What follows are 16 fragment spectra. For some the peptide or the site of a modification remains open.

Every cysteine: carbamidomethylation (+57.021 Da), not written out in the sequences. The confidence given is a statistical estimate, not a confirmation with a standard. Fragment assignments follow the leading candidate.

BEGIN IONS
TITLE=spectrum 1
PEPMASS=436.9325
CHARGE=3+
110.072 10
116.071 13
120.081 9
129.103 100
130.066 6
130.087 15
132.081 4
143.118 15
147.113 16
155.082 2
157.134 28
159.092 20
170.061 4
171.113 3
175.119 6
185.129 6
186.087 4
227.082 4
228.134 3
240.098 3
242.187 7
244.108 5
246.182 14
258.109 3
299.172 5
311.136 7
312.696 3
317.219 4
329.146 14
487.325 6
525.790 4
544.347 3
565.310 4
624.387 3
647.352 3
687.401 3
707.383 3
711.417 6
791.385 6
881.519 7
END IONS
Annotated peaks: y(1) +K (147.113), y(3) +GL (317.219), y(5) +GI (487.325), y(6) +H (624.387), y(6)++ (312.696), y(7) +S (711.417), y(9) +GL (881.519), b(2) +IK (242.187), y(1)-H2O (129.103), y(1)-NH3 (130.087), y(10)-NH3++ (525.790), int(GIG) (228.134), imm H (110.072), imm W (159.092)
Likeliest peptide: IKWGLSHGIGLK
Probability: 0.99
Modifications: none
Calculated mass: 1307.7714 Da
Explained intensity: 53%
Neutral mass: 1307.776 Da

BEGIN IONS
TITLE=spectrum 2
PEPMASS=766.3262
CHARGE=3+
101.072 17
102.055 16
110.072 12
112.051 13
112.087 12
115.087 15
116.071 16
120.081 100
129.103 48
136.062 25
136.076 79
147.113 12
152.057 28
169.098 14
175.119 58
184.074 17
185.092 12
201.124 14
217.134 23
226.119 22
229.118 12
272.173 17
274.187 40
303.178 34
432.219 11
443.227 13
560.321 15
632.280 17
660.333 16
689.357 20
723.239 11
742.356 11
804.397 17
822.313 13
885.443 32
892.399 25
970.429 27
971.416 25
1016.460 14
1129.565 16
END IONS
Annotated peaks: y(1) +R (175.119), y(2) +V (274.187), y(6) (660.333), y(8) +PQ (885.443), y(8)++ (443.227), y(10) +PF (1129.565), imm Q (101.072), imm E (102.055), imm R-NH3 (112.087), imm F (120.081), imm Y (136.076)
Likeliest peptide: S[Phospho]SFTEQSTGYPFPQAAEDVR
Probability: 0.30
Runners-up: SSFTEQSTGY[Phospho]PFPQAAEDVR 0.15; SS[Phospho]FTEQSTGYPFPQAAEDVR 0.15; SSFT[Phospho]EQSTGYPFPQAAEDVR 0.10; none of these 0.30
The doubt is over which residue is modified.
Neutral mass: 2295.957 Da

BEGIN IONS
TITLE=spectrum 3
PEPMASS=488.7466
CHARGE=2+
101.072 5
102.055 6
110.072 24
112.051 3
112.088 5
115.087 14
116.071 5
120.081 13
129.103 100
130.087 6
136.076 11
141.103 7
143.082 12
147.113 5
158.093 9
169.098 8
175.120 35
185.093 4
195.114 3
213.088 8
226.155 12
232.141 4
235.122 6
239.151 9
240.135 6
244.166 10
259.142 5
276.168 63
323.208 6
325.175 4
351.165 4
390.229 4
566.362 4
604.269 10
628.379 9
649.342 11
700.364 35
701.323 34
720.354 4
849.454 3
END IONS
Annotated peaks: y(1) +R (175.120), y(6) (604.269), y(7) +P (701.323), y(7)++ (351.165), b(2) +FK (276.168), y(1)-NH3 (158.093), b(2)-NH3 (259.142), imm R-NH3 (112.088), imm F (120.081)
Likeliest peptide: FKPDAGADR
Probability: 0.90
Modifications: none
Calculated mass: 975.4774 Da
Explained intensity: 34%
Neutral mass: 975.479 Da

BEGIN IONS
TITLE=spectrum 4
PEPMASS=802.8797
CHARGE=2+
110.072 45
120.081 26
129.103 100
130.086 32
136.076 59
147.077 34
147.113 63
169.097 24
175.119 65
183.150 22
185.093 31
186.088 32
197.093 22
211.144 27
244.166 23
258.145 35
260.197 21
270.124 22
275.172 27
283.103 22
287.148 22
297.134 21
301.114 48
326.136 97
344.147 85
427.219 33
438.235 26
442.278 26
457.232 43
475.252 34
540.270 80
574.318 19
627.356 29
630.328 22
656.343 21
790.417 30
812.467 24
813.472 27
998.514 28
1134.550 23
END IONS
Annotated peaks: y(1) +R (175.119), y(4) +PLG (442.278), y(6) +GQ (627.356), y(7) +Y (790.417), y(9) +AH (998.514), b(2)-H2O (297.134), a(2) (287.148), imm H (110.072), imm Y (136.076)
Likeliest peptide: QWYEAHYGQPLGR
Probability: 0.90
Modifications: none
Calculated mass: 1603.7532 Da
Explained intensity: 22%
Neutral mass: 1603.745 Da

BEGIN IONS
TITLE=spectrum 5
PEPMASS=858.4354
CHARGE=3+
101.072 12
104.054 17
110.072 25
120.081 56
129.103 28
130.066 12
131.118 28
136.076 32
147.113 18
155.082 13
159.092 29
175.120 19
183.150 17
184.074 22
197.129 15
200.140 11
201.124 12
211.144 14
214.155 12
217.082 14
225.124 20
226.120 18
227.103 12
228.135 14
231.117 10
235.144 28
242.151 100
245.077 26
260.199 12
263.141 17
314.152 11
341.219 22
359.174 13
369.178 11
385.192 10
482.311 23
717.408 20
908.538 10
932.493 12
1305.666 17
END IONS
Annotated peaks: y(1) +R (175.120), y(4) +PPL (482.311), y(8) (908.538), b(2) +LQ (242.151), b(2)-NH3 (225.124), a(2) (214.155), imm Q (101.072), imm Y (136.076), imm W (159.092)
Likeliest peptide: LQYETECNTVGWALAQLNPPLR
Probability: 0.60
Runners-up: none of these 0.40
Neutral mass: 2572.284 Da

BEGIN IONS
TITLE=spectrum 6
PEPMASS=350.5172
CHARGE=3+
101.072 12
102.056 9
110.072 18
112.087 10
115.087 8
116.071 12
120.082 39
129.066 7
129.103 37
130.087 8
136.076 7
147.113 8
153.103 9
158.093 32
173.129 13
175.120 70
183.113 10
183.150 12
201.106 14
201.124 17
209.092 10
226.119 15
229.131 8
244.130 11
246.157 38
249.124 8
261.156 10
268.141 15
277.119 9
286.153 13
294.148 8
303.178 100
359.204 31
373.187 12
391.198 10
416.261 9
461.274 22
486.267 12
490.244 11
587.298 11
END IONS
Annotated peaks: y(1) +R (175.120), y(2) +A (246.157), y(3) +G (303.178), y(4) +L (416.261), b(2) +DK (244.130), b(3) +F (391.198), y(1)-NH3 (158.093), y(2)-NH3 (229.131), y(3)-NH3 (286.153), b(2)-H2O (226.119), b(3)-H2O (373.187), int(GA-CO) (101.072), int(GA) (129.066), int(FE-CO) (249.124), int(FE) (277.119), imm E (102.056), imm R-NH3 (112.087), imm F (120.082)
Likeliest peptide: DKFENLGAR
Probability: 0.98
Modifications: none
Calculated mass: 1048.5302 Da
Explained intensity: 58%
Neutral mass: 1048.530 Da

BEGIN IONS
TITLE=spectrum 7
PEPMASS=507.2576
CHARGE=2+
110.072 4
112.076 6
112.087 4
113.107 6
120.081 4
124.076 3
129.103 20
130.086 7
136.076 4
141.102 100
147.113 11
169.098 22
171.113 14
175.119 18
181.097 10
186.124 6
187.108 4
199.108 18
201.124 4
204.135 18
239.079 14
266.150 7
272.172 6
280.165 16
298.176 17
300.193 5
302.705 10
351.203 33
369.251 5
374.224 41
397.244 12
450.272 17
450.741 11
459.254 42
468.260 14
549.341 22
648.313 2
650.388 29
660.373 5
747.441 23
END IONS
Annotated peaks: y(1) +K (147.113), y(2) +G (204.135), y(3) +F (351.203), y(4) +V (450.272), y(5) +V (549.341), y(6) +T (650.388), y(7) +P (747.441), y(7)++ (374.224), y(1)-H2O (129.103), y(1)-NH3 (130.086), y(2)-H2O (186.124), y(2)-NH3 (187.108), b(2)-H3PO4 (169.098), b(3)-H3PO4 (266.150), a(2) (239.079), int(PT-CO) (171.113), int(PT-H2O) (181.097), int(PT) (199.108), int(TV) (201.124), int(VPT-H2O) (280.165), int(VPT) (298.176), int(TVV) (300.193), int(VPTV) (397.244), imm F (120.081)
Likeliest peptide: S[Phospho]VPTVVFGK
Probability: 0.99
Modifications: phosphorylation on S1
Calculated mass: 1012.4994 Da
Explained intensity: 61%
Neutral mass: 1012.501 Da

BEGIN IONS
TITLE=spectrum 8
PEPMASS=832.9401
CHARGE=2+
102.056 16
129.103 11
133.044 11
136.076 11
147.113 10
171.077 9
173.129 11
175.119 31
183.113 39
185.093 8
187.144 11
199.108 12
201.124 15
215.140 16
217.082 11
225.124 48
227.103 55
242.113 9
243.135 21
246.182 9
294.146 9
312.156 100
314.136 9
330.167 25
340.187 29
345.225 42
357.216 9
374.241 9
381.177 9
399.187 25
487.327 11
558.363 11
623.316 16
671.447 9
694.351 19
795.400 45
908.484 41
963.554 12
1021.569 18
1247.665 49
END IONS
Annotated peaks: y(1) +K (147.113), y(2) +V (246.182), y(3) +Q (374.241), y(4) +L (487.327), y(5) +A (558.363), y(6) +L (671.447), y(8) +EY (963.554), b(2) +IS (201.124), b(3) +E (330.167), y(1)-H2O (129.103), y(3)-NH3 (357.216), b(2)-H2O (183.113), b(3)-H2O (312.156), a(2) (173.129), imm E (102.056), imm C(cam) (133.044), imm Y (136.076)
Likeliest peptide: ISELCVEYLALQVK
Probability: 0.90
Modifications: only the fixed ones
Calculated mass: 1663.8855 Da
Explained intensity: 37%
Neutral mass: 1663.866 Da

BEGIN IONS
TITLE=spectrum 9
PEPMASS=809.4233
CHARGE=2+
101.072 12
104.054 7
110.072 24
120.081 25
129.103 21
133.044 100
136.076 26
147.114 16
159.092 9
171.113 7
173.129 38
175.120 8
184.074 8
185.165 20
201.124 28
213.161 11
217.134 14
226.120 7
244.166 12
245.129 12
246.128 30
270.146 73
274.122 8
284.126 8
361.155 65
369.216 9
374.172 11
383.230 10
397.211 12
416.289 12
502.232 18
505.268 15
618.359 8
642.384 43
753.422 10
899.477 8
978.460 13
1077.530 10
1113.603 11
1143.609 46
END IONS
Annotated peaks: y(1) +K (147.114), y(4) +GLV (416.289), y(6) +PE (642.384), y(10) (1143.609), b(2) +SL (201.124), b(3) +C (361.155), y(1)-H2O (129.103), y(7)-NH3 (753.422), a(2) (173.129), int(PEG) (284.126), int(PFE) (374.172), int(PEGL) (397.211), int(PFEQ) (502.232), imm Q (101.072), imm F (120.081), imm C(cam) (133.044)
Likeliest peptide: SLCIPFEQPEGLVK via the M+1 peak
Probability: 0.90
Modifications: only the fixed ones
Calculated mass: 1615.8280 Da
Explained intensity: 56%
Neutral mass: 1616.832 Da (M+1 peak)

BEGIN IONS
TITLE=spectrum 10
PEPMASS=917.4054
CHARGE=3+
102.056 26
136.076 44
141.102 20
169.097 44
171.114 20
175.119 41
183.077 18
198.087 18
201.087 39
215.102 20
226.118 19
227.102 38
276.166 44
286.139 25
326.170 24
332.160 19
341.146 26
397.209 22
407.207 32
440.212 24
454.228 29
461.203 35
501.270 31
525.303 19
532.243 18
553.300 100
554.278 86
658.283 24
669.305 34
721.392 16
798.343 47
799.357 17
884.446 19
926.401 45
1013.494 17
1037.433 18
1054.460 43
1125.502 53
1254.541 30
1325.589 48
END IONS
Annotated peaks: y(1) +R (175.119), y(2) +T (276.166), y(3) +M (407.207), y(4) +F (554.278), y(5) +D (669.305), y(6) +E (798.343), y(7) +Q (926.401), y(8) +Q (1054.460), y(9) +A (1125.502), y(10) +E (1254.541), y(11) +A (1325.589), b(2) +VD (215.102), b(3) +A (286.139), y(8)-NH3 (1037.433), b(5)-H3PO4 (440.212), b(6)-H3PO4 (553.300), b(8)-H3PO4 (721.392), b(9)-H3PO4 (884.446), b(10)-H3PO4 (1013.494), int(PA-CO) (141.102), int(PA) (169.097), int(VA) (171.114), int(EA-H2O) (183.077), int(EA) (201.087), int(PAY) (332.160), int(PAYE) (461.203), int(PAYEA) (532.243), imm E (102.056), imm Y (136.076)
Likeliest peptide: VDAAT[Phospho]LPAYEAGSVAEAQQEDFMTR
Probability: 0.95
Modifications: phosphorylation on T5
Calculated mass: 2749.1942 Da
Explained intensity: 79%
Neutral mass: 2749.194 Da

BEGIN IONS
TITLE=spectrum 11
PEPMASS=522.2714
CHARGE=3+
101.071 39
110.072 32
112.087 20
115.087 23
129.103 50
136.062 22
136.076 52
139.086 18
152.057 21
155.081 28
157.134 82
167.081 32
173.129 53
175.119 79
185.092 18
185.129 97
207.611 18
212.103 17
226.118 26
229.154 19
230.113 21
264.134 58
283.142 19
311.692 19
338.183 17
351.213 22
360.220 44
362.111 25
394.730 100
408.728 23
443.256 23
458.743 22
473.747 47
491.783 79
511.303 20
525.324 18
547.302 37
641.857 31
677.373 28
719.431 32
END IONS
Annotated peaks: y(1) +R (175.119), y(4) +PPR (525.324), y(5)++ +P (311.692), y(6) +P (719.431), y(6)++ (360.220), b(2) +LA (185.129), y(7)-H3PO4++ (394.730), y(8)-H3PO4++ (443.256), y(9)-H3PO4++ (491.783), y(12)-H3PO4++ (641.857), y(13)-H3PO4++ (677.373), a(2) (157.134), int(TQ-H2O) (212.103), int(QP) (226.118), int(TQ) (230.113), int(PPR) (351.213), int(PPS[Phospho]) (362.111), imm Q (101.071), imm R-NH3 (112.087)
Likeliest peptide: LAATQPPS[Phospho]PPPPRR
Probability: 0.99
Modifications: phosphorylation on S8
Calculated mass: 1563.7923 Da
Explained intensity: 56%
Neutral mass: 1563.792 Da

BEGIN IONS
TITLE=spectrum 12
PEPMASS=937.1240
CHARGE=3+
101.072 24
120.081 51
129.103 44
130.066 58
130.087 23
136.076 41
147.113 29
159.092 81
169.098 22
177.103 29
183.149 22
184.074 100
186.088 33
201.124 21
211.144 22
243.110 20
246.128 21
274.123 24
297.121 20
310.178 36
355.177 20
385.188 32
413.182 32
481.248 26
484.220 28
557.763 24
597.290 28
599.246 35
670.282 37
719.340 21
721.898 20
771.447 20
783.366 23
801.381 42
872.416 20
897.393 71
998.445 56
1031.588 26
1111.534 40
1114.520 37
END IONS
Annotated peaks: y(1) +K (147.113), y(2) +Y (310.178), y(5) +SAE (597.290), y(8) +GQD (897.393), y(9) +T (998.445), y(10) +I (1111.534), b(8) (801.381), b(9) +A (872.416), b(11) +NQ (1114.520), y(1)-H2O (129.103), y(1)-NH3 (130.087), b(4)-H2O (413.182), b(5)-H2O (484.220), b(6)-H2O (599.246), b(7)-H2O (670.282), b(8)-H2O (783.366), int(AN) (186.088), int(NQ) (243.110), imm Q (101.072), imm F (120.081), imm Y (136.076), imm W (159.092)
Likeliest peptide: EPGFADAIANQLVWSVITGQDSAEYK
Probability: 0.90
Modifications: none
Calculated mass: 2808.3606 Da
Explained intensity: 61%
Neutral mass: 2808.350 Da

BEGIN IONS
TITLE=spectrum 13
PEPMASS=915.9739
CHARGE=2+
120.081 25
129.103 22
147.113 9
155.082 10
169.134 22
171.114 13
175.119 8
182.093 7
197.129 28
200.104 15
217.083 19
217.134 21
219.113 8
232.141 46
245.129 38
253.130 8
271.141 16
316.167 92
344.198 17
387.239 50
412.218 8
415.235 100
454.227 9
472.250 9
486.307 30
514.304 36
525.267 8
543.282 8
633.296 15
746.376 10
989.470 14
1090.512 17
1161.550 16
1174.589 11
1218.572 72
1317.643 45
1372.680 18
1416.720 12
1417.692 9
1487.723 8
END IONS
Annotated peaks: y(1) +R (175.119), y(2) +G (232.141), y(6) (633.296), y(7) +I (746.376), y(9) +NE (989.470), y(10) +T (1090.512), y(11) +A (1161.550), y(12) +G (1218.572), y(13) +V (1317.643), y(14) +V (1416.720), b(2) +VP (197.129), b(3) +F (344.198), b(4) +A (415.235), b(5) +V (514.304), a(2) (169.134), a(4) (387.239), a(5) (486.307), int(AV) (171.114), int(PF-CO) (217.134), int(FA) (219.113), int(PF) (245.129), int(PFA) (316.167), imm F (120.081)
Likeliest peptide: VPFAVVGATNEITNADGR
Probability: 0.99
Modifications: none
Calculated mass: 1829.9272 Da
Explained intensity: 79%
Neutral mass: 1829.933 Da

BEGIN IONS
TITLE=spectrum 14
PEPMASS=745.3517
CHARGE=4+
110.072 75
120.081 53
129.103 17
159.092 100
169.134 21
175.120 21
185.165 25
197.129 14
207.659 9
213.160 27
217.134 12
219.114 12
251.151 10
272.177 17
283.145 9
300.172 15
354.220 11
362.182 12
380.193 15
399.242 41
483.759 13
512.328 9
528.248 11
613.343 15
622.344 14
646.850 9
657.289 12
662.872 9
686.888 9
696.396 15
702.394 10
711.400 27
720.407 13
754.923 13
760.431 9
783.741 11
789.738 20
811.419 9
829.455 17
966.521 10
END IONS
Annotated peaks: y(1) +R (175.120), y(11)++ (646.850), y(15)++ (811.419), imm H (110.072)
Likeliest peptide: TRTGS[Phospho]ATTDSADLGTGNPHSLHQAIYAR
Probability: 0.15
Runners-up: TRTGSATTDS[Phospho]ADLGTGNPHSLHQAIYAR 0.10; T[Phospho]RTGSATTDSADLGTGNPHSLHQAIYAR 0.10; TRTGSATT[Phospho]DSADLGTGNPHSLHQAIYAR 0.05; none of these 0.60
The doubt is over which residue is modified.
Neutral mass: 2977.378 Da

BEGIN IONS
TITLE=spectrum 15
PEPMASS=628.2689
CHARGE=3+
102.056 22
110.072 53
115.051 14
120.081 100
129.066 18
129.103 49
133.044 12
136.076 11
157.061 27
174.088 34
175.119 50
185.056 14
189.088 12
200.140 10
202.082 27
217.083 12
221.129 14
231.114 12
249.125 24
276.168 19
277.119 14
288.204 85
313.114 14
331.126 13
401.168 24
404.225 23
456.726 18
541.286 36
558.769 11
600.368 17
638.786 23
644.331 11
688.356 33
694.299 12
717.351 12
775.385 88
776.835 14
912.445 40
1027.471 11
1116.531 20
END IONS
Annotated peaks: y(1) +R (175.119), y(2) +T (276.168), y(3) +Q (404.225), y(4) +H (541.286), y(5) +F (688.356), y(6) +S (775.385), y(7) +H (912.445), y(7)++ (456.726), y(9) +GF (1116.531), y(9)++ (558.769), y(10)++ +C (638.786), y(12)++ +FE (776.835), b(2) +NS (202.082), b(3) +E (331.126), y(11)-H2O++ (694.299), b(2)-NH3 (185.056), b(3)-H2O (313.114), a(2) (174.088), int(SE-CO) (189.088), int(SE) (217.083), int(EF-CO) (249.125), int(EF) (277.119), imm E (102.056), imm H (110.072), imm F (120.081), imm C(cam) (133.044)
Likeliest peptide: NSEFECGFHSFHQTR
Probability: 0.99
Modifications: only the fixed ones
Calculated mass: 1881.7853 Da
Explained intensity: 70%
Neutral mass: 1881.785 Da

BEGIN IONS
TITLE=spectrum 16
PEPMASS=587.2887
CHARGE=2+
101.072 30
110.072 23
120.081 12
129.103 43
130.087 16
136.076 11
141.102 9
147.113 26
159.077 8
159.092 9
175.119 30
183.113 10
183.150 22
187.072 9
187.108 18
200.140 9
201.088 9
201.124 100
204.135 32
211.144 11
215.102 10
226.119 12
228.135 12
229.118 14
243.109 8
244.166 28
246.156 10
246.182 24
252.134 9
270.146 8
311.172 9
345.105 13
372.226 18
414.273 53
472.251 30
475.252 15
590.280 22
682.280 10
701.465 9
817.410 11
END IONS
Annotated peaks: y(1) +K (147.113), y(2) +V (246.182), y(4) +ND (475.252), y(5) +D (590.280), y(7) +NI (817.410), b(2) +DI (229.118), y(1)-H2O (129.103), y(1)-NH3 (130.087), a(2) (201.124), int(DND) (345.105), imm Q (101.072)
Likeliest peptide: DIQNIDNDVK
Probability: 0.99
Modifications: none
Calculated mass: 1172.5673 Da
Explained intensity: 41%
Neutral mass: 1172.563 Da

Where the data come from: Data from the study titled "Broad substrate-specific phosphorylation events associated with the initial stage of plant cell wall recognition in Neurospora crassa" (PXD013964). The specimen is from Neurospora crassa. Enzyme used for proteolysis: trypsin. Tandem mass spectra were obtained on Q Exactive.